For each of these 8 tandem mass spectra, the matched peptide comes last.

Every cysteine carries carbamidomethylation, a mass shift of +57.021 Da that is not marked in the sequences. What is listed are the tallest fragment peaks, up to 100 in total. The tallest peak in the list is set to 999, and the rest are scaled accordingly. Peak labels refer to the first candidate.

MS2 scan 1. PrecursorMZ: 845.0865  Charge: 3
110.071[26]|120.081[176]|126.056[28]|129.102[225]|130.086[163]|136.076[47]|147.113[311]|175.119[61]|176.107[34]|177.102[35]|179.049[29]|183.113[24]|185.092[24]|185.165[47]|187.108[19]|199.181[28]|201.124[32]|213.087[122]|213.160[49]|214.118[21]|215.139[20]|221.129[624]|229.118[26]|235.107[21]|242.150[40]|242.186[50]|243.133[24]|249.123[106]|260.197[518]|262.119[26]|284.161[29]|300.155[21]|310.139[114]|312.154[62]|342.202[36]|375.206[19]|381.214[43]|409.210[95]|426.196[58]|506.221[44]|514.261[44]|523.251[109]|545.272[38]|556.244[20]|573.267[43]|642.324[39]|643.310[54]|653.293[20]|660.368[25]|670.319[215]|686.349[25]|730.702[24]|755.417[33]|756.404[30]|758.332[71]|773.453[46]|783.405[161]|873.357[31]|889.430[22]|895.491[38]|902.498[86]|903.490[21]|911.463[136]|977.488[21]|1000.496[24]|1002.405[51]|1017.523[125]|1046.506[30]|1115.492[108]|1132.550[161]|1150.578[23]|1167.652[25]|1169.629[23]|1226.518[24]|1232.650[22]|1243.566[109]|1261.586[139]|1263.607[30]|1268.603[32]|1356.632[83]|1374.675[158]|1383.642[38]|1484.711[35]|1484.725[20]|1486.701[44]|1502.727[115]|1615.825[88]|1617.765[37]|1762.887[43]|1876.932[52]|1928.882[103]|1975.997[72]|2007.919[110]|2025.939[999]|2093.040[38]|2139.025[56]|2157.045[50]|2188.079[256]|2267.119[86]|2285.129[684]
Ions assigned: 147.113 [y(1) +K], 260.197 [y(2) +I], 660.368 [y(5) +RED], 773.453 [y(6) +L], 902.498 [y(7) +E], 1017.523 [y(8) +D], 1132.550 [y(9) +D], 1261.586 [y(10) +E], 1374.675 [y(11) +L], 1502.727 [y(12) +Q], 1615.825 [y(13) +L], 1762.887 [y(14) +F], 1876.932 [y(15) +N], 1975.997 [y(16) +V], 2188.079 [y(18) +PD], 2285.129 [y(19) +P], 249.123 [b(2) +TF], 129.102 [y(1)-18], 130.086 [y(1)-17], 242.186 [y(2)-18], 1000.496 [y(8)-17], 1484.725 [y(12)-18], 2267.119 [y(19)-18], 221.129 [a(2)], 185.092 [internal-PD-28], 201.124 [internal-DI-28], 213.087 [internal-PD], 214.118 [internal-VN], 215.139 [internal-LE-28], 229.118 [internal-DI], 242.150 [internal-LQ], 243.133 [internal-LE], 262.119 [internal-NF], 310.139 [internal-PPD], 312.154 [internal-PDV], 409.210 [internal-PPDV], 426.196 [internal-PDVN], 514.261 [internal-DELR], 523.251 [internal-PPDVN], 573.267 [internal-PDVNF], 670.319 [internal-PPDVNF], 686.349 [internal-PDVNFL], 120.081 [imm(F)]
Ranking:
1) TFPPDVNFLQLEDDELREDIK (very strong)
PTMs: none | Matched intensity: 61% | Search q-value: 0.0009

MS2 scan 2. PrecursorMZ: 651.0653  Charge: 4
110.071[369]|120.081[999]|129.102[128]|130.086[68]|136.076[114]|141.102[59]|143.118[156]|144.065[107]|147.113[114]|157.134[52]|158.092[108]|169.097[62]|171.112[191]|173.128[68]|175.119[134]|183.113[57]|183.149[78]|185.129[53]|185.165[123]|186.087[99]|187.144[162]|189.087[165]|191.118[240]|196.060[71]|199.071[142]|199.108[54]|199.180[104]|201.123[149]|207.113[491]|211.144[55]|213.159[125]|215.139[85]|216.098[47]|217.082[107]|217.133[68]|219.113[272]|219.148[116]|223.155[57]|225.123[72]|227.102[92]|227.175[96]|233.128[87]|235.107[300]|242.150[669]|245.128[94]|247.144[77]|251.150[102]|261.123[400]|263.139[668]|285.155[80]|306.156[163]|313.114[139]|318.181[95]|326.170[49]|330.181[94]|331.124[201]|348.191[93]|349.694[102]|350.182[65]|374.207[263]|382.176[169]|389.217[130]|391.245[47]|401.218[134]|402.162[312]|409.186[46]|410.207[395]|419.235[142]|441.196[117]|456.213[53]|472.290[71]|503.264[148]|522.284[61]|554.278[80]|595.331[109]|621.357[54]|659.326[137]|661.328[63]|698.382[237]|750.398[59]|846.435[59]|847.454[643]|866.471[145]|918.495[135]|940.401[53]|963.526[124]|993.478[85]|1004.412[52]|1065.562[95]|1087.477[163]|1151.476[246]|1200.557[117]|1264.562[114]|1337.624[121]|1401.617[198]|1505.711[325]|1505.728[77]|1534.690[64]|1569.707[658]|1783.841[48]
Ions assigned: 175.119 [y(1) +R], 409.186 [y(3) +M(ox)S], 659.326 [y(5) +HI], 1004.412 [y(8) +DDD], 1151.476 [y(9) +F], 1264.562 [y(10) +L], 1401.617 [y(11) +H], 1569.707 [y(13) +PA], 1783.841 [y(15) +TI], 217.082 [b(2) +DT], 331.124 [b(3) +N], 402.162 [b(4) +A], 158.092 [y(1)-17], 595.331 [y(5)-64], 1087.477 [y(9)-64], 1200.557 [y(10)-64], 1337.624 [y(11)-64], 1505.711 [y(13)-64], 199.071 [b(2)-18], 313.114 [b(3)-18], 189.087 [a(2)], 242.150 [internal-AVA], 285.155 [internal-NAV], 306.156 [internal-PAH], 318.181 [internal-VAF], 330.181 [internal-FVT-18], 348.191 [internal-FVT], 389.217 [internal-AVAF], 110.071 [imm(H)], 120.081 [imm(F)]
Ranking:
1) DTNAVAFVTIPAHLFDDDHIM(ox)SR (very strong)
PTMs: oxidation on M21 | Matched intensity: 40% | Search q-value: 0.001

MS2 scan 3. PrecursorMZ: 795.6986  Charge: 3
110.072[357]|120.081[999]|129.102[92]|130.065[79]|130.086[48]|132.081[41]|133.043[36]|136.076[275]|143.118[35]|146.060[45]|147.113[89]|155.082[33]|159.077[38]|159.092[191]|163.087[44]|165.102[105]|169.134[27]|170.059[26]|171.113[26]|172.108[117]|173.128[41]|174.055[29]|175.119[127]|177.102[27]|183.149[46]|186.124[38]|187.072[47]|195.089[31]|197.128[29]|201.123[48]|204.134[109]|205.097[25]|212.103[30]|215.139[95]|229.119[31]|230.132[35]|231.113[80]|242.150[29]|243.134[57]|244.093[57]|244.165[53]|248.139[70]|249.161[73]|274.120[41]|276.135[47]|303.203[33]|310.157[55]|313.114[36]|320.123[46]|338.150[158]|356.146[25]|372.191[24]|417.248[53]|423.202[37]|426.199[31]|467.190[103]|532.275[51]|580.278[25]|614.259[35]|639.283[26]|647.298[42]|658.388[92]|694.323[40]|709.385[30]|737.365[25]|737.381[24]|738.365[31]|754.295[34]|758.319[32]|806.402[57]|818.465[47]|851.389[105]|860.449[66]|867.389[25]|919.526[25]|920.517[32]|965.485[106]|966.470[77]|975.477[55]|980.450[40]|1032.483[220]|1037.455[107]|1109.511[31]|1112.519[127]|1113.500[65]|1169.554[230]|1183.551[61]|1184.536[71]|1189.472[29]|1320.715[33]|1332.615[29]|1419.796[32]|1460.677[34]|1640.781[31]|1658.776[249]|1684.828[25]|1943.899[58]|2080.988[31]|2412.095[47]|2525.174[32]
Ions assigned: 147.113 [y(1) +K], 204.134 [y(2) +G], 303.203 [y(3) +V], 417.248 [y(4) +N], 532.275 [y(5) +D], 647.298 [y(6) +D], 851.389 [y(8) +GF], 426.199 [y(8)(2+)], 1037.455 [y(10) +GE], 1184.536 [y(11) +F], 276.135 [b(2) +QF], 129.102 [y(1)-18], 130.086 [y(1)-17], 186.124 [y(2)-18], 372.191 [b(3)-17], 737.365 [b(6)-18], 738.365 [b(6)-17], 965.485 [b(8)-18], 966.470 [b(8)-17], 1112.519 [b(9)-18], 1113.500 [b(9)-17], 1183.551 [b(10)-18], 694.323 [b(12)-18(2+)], 248.139 [a(2)], 244.093 [internal-GEG], 320.123 [internal-GFD], 110.072 [imm(H)], 120.081 [imm(F)]
Ranking:
1) QFLQTHIDM(ox)AFGEGFDDNVGK (very strong)
PTMs: oxidation on M9 | Matched intensity: 41% | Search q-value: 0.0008

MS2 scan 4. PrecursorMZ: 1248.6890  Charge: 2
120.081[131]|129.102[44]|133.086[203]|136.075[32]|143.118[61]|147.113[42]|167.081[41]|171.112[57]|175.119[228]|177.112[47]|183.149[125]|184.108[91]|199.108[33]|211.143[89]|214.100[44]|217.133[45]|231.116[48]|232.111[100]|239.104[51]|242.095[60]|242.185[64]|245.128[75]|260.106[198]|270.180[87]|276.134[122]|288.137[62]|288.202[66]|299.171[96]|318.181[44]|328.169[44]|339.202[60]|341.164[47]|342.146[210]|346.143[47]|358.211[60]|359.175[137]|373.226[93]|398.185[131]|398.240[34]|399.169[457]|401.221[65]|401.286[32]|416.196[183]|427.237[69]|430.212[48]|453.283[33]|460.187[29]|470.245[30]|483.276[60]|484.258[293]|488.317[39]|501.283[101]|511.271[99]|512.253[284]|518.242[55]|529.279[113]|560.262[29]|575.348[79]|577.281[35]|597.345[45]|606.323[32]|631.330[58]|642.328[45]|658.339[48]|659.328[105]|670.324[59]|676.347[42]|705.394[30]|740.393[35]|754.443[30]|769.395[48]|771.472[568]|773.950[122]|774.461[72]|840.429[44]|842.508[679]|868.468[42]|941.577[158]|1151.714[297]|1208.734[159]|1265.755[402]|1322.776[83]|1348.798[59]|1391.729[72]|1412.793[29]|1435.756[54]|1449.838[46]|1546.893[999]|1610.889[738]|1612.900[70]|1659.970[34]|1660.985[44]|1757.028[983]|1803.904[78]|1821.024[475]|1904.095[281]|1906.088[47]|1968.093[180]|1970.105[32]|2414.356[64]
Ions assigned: 175.119 [y(1) +R], 288.202 [y(2) +L], 401.286 [y(3) +L], 488.317 [y(4) +S], 575.348 [y(5) +S], 771.472 [y(7) +PV], 842.508 [y(8) +A], 941.577 [y(9) +V], 1151.714 [y(11) +PL], 1208.734 [y(12) +G], 1265.755 [y(13) +G], 1412.793 [y(14) +M(ox)], 1610.889 [y(16) +PT], 1821.024 [y(18) +PL], 1968.093 [y(19) +F], 260.106 [b(2) +QM], 359.175 [b(3) +V], 416.196 [b(4) +G], 529.279 [b(5) +I], 676.347 [b(6) +F], 754.443 [y(7)-17], 1348.798 [y(14)-64], 1449.838 [y(15)-64], 1546.893 [y(16)-64], 1659.970 [y(17)-64], 1757.028 [y(18)-64], 1904.095 [y(19)-64], 242.095 [b(2)-18], 341.164 [b(3)-18], 342.146 [b(3)-17], 398.185 [b(4)-18], 399.169 [b(4)-17], 511.271 [b(5)-18], 512.253 [b(5)-17], 658.339 [b(6)-18], 868.468 [b(8)-18], 232.111 [a(2)], 501.283 [a(5)], 143.118 [internal-GI-28], 171.112 [internal-GI], 183.149 [internal-PL-28], 199.108 [internal-PT], 211.143 [internal-PL], 217.133 [internal-FP-28], 231.116 [internal-MV], 245.128 [internal-FP], 270.180 [internal-VGI], 288.137 [internal-MVG], 318.181 [internal-GIF], 346.143 [internal-PTM(ox)], 358.211 [internal-IFP], 401.221 [internal-MVGI], 460.187 [internal-PTM(ox)GG], 120.081 [imm(F)], 1660.985 [y(17)-64 iso1]
Ranking:
1) QMVGIFPLPTM(ox)GGPLVAPVSSLLR (very strong)
PTMs: oxidation on M11 | Matched intensity: 77% | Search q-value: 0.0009

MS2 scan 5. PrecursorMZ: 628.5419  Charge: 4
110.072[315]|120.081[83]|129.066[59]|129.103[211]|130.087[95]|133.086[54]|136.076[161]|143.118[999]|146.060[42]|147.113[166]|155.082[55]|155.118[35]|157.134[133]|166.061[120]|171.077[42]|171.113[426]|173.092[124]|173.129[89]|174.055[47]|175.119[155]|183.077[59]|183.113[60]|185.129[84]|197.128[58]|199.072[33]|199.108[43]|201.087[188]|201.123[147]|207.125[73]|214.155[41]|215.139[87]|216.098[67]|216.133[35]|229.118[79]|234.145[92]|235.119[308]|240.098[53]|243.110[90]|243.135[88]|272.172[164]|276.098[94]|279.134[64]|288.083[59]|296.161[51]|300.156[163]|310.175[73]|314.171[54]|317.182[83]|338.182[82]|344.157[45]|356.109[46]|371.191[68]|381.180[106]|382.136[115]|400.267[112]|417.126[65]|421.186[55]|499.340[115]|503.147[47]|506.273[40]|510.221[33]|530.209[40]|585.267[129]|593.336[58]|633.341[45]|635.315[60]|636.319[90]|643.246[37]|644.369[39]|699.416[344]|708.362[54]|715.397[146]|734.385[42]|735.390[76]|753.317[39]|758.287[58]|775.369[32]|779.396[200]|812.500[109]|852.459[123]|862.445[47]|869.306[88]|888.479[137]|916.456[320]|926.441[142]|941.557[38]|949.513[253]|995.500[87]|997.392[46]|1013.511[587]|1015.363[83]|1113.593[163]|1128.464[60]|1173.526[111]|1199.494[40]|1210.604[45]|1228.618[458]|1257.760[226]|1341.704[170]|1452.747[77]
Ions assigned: 147.113 [y(1) +K], 234.145 [y(2) +S], 381.180 [y(3) +M(ox)], 593.336 [y(5) +LV], 708.362 [y(6) +D], 779.396 [y(7) +A], 916.456 [y(8) +H], 1013.511 [y(9) +P], 171.113 [b(2) +AV], 300.156 [b(3) +E], 371.191 [b(4) +A], 129.103 [y(1)-18], 130.087 [y(1)-17], 216.133 [y(2)-18], 317.182 [y(3)-64], 715.397 [y(7)-64], 852.459 [y(8)-64], 949.513 [y(9)-64], 995.500 [y(9)-18], 143.118 [a(2)], 296.161 [internal-EAL-18], 314.171 [internal-EAL], 382.136 [internal-HED], 421.186 [internal-DPHA], 633.341 [internal-PHADLV], 110.072 [imm(H)], 120.081 [imm(F)]
Ranking:
1) AVEALEQDNFHEDPHADLVM(ox)SK (very strong)
PTMs: oxidation on M20 | Matched intensity: 43% | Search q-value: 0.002

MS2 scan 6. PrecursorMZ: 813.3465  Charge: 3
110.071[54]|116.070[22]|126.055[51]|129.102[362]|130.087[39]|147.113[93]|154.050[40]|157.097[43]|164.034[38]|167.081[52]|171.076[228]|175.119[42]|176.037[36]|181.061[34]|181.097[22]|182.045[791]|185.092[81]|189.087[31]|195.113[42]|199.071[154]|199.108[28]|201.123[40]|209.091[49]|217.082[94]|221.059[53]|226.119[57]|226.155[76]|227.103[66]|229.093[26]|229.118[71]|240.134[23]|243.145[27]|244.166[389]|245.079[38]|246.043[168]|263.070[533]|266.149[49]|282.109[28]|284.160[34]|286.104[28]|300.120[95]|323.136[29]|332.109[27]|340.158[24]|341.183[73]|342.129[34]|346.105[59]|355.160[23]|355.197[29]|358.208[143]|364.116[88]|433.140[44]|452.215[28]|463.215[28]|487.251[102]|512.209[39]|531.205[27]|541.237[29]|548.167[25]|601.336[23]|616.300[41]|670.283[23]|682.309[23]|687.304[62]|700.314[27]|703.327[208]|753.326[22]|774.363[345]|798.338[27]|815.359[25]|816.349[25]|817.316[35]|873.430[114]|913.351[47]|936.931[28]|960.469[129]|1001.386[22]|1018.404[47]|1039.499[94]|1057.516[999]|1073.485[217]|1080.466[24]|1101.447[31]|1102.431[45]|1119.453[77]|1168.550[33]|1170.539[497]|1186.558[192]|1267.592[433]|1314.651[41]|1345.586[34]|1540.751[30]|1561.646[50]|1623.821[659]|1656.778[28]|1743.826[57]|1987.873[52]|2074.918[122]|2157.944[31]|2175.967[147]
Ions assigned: 147.113 [y(1) +K], 244.166 [y(2) +P], 358.208 [y(3) +N], 487.251 [y(4) +E], 616.300 [y(5) +E], 703.327 [y(6) +S], 774.363 [y(7) +A], 873.430 [y(8) +V], 960.469 [y(9) +S], 1057.516 [y(10) +P], 1186.558 [y(11) +E], 1314.651 [y(12) +K], 1656.778 [y(15) +NNN], 1743.826 [y(16) +S], 936.931 [y(17)(2+) +E], 1987.873 [y(18) +D], 2074.918 [y(19) +S], 2175.967 [y(20) +T], 263.070 [b(2) +DM(ox)], 364.116 [b(3) +T], 129.102 [y(1)-18], 130.087 [y(1)-17], 226.155 [y(2)-18], 341.183 [y(3)-17], 1039.499 [y(10)-18], 1168.550 [y(11)-18], 2157.944 [y(20)-18], 199.071 [b(2)-64], 300.120 [b(3)-64], 346.105 [b(3)-18], 433.140 [b(4)-18], 548.167 [b(5)-18], 157.097 [internal-PS-28], 167.081 [internal-PS-18], 171.076 [internal-TS-18], 185.092 [internal-PS], 189.087 [internal-TS], 199.108 [internal-EP-28], 209.091 [internal-EP-18], 217.082 [internal-ES], 227.103 [internal-EP], 229.093 [internal-NN], 243.145 [internal-NK], 245.079 [internal-DE], 266.149 [internal-PSV-18], 284.160 [internal-PSV], 332.109 [internal-SDE], 355.197 [internal-KEP]
Ranking:
1) DM(ox)TSDESNNNKEPSVASEENPK (very strong)
PTMs: oxidation on M2 | Matched intensity: 57% | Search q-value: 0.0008 | Source protein: KxDL motif-containing protein CG10681 (LOC118277550, A0A9R0DGC7) | Taxon: Spodoptera frugiperda

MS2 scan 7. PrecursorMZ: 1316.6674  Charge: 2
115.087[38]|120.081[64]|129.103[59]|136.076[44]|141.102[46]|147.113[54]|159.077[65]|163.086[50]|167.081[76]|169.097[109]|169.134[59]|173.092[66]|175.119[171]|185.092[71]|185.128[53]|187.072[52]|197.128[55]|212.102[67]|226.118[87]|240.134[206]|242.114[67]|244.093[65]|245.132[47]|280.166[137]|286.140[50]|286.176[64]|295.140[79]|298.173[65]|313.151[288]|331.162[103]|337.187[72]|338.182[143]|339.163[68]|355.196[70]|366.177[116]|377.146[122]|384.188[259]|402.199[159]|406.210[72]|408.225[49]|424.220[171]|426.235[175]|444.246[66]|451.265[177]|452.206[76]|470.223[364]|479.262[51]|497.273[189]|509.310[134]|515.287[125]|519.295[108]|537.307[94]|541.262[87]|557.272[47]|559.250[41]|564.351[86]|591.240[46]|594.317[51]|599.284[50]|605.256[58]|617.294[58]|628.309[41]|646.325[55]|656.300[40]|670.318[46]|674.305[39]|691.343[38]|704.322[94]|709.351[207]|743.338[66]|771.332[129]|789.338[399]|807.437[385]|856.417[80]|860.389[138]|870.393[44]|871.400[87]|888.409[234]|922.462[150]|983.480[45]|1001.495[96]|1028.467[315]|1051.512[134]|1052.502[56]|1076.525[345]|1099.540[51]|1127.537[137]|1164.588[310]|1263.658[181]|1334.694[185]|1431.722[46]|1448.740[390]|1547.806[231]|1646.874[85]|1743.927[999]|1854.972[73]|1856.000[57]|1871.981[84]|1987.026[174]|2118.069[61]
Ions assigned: 175.119 [y(1) +R], 338.182 [y(2) +Y], 451.265 [y(3) +I], 564.351 [y(4) +I], 807.437 [y(6) +NE], 922.462 [y(7) +D], 1051.512 [y(8) +E], 1164.588 [y(9) +I], 1263.658 [y(10) +V], 1334.694 [y(11) +A], 1448.740 [y(12) +N], 1547.806 [y(13) +V], 1646.874 [y(14) +V], 1743.927 [y(15) +P], 1871.981 [y(16) +Q], 1987.026 [y(17) +D], 2118.069 [y(18) +M], 159.077 [b(2) +AS], 331.162 [b(4) +AT], 402.199 [b(5) +A], 515.287 [b(6) +L], 646.325 [b(7) +M], 1431.722 [y(12)-17], 1854.972 [y(16)-17], 212.102 [b(3)-18], 313.151 [b(4)-18], 384.188 [b(5)-18], 497.273 [b(6)-18], 628.309 [b(7)-18], 743.338 [b(8)-18], 871.400 [b(9)-18], 169.134 [internal-PV-28], 173.092 [internal-AT], 185.128 [internal-AL], 197.128 [internal-PV], 226.118 [internal-QP], 244.093 [internal-DQ], 245.132 [internal-LM], 286.176 [internal-TAL], 136.076 [imm(Y)]
Ranking:
1) ASATALMDQPVVNAVIEDNEIIYR (very strong)
PTMs: none | Matched intensity: 50% | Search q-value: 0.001

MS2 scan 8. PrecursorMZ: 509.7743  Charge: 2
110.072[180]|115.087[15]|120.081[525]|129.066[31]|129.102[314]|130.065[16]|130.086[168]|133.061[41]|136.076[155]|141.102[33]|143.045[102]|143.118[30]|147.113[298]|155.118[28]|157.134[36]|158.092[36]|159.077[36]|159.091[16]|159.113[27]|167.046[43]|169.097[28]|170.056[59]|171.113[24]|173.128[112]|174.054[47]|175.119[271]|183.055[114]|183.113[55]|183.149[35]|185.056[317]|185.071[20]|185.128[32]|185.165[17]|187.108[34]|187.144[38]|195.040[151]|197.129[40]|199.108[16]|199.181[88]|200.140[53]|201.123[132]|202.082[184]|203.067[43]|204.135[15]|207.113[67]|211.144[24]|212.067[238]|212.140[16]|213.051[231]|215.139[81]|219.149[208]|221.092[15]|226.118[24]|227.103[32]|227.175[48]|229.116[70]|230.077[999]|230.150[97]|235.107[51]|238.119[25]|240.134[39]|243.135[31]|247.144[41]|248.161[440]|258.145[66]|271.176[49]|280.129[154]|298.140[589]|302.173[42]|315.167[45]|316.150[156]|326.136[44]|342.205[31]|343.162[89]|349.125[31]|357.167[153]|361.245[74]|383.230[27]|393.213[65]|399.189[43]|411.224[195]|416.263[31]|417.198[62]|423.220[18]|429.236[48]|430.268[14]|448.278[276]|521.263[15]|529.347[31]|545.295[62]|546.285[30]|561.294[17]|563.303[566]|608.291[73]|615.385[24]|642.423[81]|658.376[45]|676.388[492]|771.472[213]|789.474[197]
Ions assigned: 147.113 [y(1) +K], 248.161 [y(2) +T], 361.245 [y(3) +L], 448.278 [y(4) +S], 563.303 [y(5) +D], 676.388 [y(6) +L], 789.474 [y(7) +L], 230.077 [b(2) +DN], 343.162 [b(3) +L], 129.102 [y(1)-18], 130.086 [y(1)-17], 230.150 [y(2)-18], 430.268 [y(4)-18], 545.295 [y(5)-18], 658.376 [y(6)-18], 212.067 [b(2)-18], 213.051 [b(2)-17], 326.136 [b(3)-17], 202.082 [a(2)], 315.167 [a(3)], 173.128 [internal-SL-28], 183.113 [internal-SL-18], 185.056 [internal-DS-18], 187.144 [internal-LT-28], 197.129 [internal-LT-18], 199.181 [internal-LL-28], 201.123 [internal-SL], 203.067 [internal-DS], 215.139 [internal-LT], 227.175 [internal-LL], 229.116 [internal-LD], 298.140 [internal-LDS-18], 302.173 [internal-SLT], 316.150 [internal-LDS], 342.205 [internal-LLD], 417.198 [internal-DSLT], 429.236 [internal-LLDS]
Ranking:
1) DNLLDSLTK (very strong)
PTMs: none | Matched intensity: 62% | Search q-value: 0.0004

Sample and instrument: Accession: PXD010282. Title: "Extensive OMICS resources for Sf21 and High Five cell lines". The study covers Spodoptera frugiperda and Trichoplusia ni. Proteins were proteolysed with trypsin. Charge deconvolution was applied to those fragments whose charge was readable.